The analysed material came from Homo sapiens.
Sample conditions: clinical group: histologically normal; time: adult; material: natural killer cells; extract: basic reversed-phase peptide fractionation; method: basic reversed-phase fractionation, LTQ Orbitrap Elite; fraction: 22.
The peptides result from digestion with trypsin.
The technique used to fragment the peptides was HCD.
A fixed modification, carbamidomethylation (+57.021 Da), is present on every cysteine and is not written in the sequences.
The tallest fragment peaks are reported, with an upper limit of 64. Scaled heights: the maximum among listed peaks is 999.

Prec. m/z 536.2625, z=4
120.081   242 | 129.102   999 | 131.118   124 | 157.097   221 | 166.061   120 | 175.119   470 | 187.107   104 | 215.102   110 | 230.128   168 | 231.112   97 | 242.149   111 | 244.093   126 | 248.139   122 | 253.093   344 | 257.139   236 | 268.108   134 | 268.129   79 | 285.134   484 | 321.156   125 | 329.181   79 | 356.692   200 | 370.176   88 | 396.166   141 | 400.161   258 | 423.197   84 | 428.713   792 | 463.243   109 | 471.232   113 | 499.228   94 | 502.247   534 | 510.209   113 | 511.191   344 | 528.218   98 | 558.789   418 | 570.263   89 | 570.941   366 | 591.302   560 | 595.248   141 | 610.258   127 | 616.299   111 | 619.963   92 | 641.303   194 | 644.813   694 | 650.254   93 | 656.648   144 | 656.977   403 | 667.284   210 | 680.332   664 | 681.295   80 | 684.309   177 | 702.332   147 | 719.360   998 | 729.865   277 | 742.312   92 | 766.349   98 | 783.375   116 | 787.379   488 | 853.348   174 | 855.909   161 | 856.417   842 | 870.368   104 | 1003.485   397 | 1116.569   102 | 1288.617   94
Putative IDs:
* (+43.01)-LQFHDVAGDIFHQQCKR, probability 99%
Modifications: carbamylation on the N-terminus | Chemical formula: C93H140N30O27S | Theoretical neutral mass: 2141.0225 Da | Mass error: -0.7 ppm | Matched intensity: 78% | From protein: Glucose-6-phosphate 1-dehydrogenase (G6PD, P11413) | Position in protein: 371-387 | Precursor neutral mass: 2141.021 Da
Explained peaks: imm. F (120.08); a1 (129.10); b1 (157.10); y1 (175.12); internal DV-CO (187.11); internal DV (215.10); internal AGD (244.09); internal HD (253.09); internal FH-CO (257.14); b2-NH3 (268.13); internal FH (285.13); internal FHD (400.16); internal HDVA (423.20); y6 2+ (428.71); y3 (463.24); internal FHDV (499.23); y7 2+ (502.25); internal QFHD (528.22); y8 2+ (558.79); y14 3+ (570.94); y4 (591.30); y9 2+ (616.30); y15 3+ (619.96); y10 2+ (644.81); b16 3+ (656.65); b5-NH3 (667.28); y11 2+ (680.33); b5 (684.31); y5-NH3 (702.33); y5 (719.36); y12 2+ (729.87); b6-NH3 (766.35); b6 (783.38); y13 2+ (787.38); y14 2+ (855.91); y6 (856.42); y7 (1003.49); y8 (1116.57); y10 (1288.62)